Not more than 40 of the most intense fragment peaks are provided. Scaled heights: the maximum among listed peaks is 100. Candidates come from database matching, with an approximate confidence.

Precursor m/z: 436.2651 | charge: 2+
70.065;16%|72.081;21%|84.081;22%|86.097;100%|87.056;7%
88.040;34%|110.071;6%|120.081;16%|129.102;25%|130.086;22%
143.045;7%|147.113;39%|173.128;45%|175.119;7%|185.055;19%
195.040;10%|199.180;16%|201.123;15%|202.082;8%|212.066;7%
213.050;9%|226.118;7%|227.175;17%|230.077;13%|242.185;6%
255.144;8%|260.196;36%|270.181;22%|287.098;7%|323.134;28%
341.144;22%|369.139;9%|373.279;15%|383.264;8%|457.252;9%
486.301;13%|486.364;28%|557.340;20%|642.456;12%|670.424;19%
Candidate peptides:
#1 DNGVLIIK	very high, 99%
Calculated monoisotopic mass: 870.5175 Da; Precursor error: -2.1 ppm; Matched intensity: 64%; Bond coverage: 6 of 7; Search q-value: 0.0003; From protein: NCAM (MEDL_9544, A0A8S3QLI7); Position in protein: 256-263; Precursor neutral mass: 870.516 Da
Fragment ions: 72.081 is V immonium, 84.081 is K-NH3 immonium, 86.097 is L/I immonium, 87.056 is N immonium, 88.040 is a1, 129.102 is y1-H2O, 130.086 is y1-NH3, 147.113 is y1, 199.180 is internal LI-CO, 202.082 is a2, 212.066 is b2-H2O, 213.050 is b2-NH3, 227.175 is internal LI, 230.077 is b2, 242.185 is y2-H2O, 260.196 is y2, 270.181 is internal GVL, 287.098 is b3, 369.139 is b4-NH3, 373.279 is y3, 383.264 is internal GVLI, 486.364 is y4, 642.456 is y6

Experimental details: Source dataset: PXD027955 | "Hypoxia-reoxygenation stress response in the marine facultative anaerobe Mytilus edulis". Material from Mytilus edulis was analysed. Sample details: material: digestive gland mitochondria; extract: phosphoprotein enrichment; treatment: normoxic control. The digestion used trypsin. The data come from Q Exactive.